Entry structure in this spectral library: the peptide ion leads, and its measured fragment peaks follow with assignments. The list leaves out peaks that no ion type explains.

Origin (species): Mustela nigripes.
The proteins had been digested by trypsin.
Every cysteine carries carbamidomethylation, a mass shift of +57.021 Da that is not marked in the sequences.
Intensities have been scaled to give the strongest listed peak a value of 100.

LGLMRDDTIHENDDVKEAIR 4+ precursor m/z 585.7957
175.119	27	y1
267.108	12	int HE
300.180	10	y5-NH3(2+)
308.693	23	y5(2+)
358.225	33	y6(2+)
359.239	28	y3
442.552	9	y11(3+)
488.282	100	y4
576.793	19	b10(2+)
594.799	15	y10(2+)
616.374	41	y5
641.317	9	b11(2+)
654.825	8	y11-NH3(2+)
663.327	32	y11(2+)
743.025	36	y19(3+)
755.854	20	b13(2+)
801.392	22	b7
804.365	11	b14-H2O(2+)
813.365	65	b14(2+)
884.440	10	b8-H2O
902.437	32	b8
987.529	16	a9
1015.528	48	b9
1059.545	15	y9
1152.579	13	b10
1188.601	12	y10
ID confidence: very high